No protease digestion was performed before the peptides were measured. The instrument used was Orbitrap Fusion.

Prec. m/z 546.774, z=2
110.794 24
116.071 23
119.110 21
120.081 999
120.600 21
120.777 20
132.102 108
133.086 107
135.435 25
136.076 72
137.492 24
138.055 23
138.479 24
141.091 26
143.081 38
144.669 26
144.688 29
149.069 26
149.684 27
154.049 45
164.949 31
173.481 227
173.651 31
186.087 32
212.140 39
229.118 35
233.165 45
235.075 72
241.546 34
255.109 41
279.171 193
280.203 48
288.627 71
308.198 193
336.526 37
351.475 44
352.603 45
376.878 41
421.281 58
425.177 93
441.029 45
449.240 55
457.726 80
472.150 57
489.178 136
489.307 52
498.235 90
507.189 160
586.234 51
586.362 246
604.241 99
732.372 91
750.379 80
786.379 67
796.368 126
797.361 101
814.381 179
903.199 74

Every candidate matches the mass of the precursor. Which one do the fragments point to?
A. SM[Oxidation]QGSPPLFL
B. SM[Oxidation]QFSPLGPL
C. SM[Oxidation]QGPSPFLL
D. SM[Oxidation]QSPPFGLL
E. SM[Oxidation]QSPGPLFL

Result: A, SM[Oxidation]QGSPPLFL. Matching the b and y ions to the spectrum gives 8 for A, 2 for B, 4 for C, 2 for D and 6 for E.

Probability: 99%
Matched peaks: 120.081 is imm(F) | 132.102 is y1 | 186.087 is int QG | 235.075 is b2 | 279.171 is y2 | 308.198 is int PPL | 489.178 is b5-H2O | 489.307 is y4 | 507.189 is b5 | 586.234 is b6-H2O | 586.362 is y5 | 604.241 is b6 | 750.379 is b8-CH4SO | 786.379 is a8 | 796.368 is b8-H2O | 797.361 is b8-NH3 | 814.381 is b8